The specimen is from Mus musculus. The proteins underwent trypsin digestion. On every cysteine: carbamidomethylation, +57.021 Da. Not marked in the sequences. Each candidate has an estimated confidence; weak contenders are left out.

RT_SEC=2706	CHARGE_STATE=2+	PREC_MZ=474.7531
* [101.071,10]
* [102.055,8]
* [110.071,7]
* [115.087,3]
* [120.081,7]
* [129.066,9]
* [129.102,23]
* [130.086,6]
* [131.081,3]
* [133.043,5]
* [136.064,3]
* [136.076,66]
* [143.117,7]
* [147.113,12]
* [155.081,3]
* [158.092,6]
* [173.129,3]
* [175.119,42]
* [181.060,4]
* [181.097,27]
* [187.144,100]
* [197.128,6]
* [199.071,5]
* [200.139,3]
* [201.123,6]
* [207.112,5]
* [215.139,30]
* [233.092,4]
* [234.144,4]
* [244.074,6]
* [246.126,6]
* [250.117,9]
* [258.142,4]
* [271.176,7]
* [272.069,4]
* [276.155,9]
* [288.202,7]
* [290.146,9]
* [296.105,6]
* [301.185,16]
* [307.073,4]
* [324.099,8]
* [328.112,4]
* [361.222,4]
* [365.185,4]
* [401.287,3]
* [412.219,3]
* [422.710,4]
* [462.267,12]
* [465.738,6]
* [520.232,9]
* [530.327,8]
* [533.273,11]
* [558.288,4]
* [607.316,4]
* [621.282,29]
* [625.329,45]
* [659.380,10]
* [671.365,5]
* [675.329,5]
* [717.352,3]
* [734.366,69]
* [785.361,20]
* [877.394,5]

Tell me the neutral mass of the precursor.
947.492 Da, which is the difference m/z − 1.00728 multiplied by 2.

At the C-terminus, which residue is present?
Arginine (R)

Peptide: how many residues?
8 residues in total.

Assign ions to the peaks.
102.055: imm E; 158.092: y1-17; 175.119: y1; 187.144: a2; 197.128: b2-18; 215.139: b2; 290.146: y2; 520.232: y4; 530.327: b5; 621.282: y5; 717.352: y6-17; 734.366: y6

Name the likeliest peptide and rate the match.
{"TILTTEDR": 0.99}
Probably co-isolated: YCYTVSR, 2+, precursor 474.72. Ions: 324.099: b2; 361.222: y3; 462.267: y4; 625.329: y5; 785.361: y6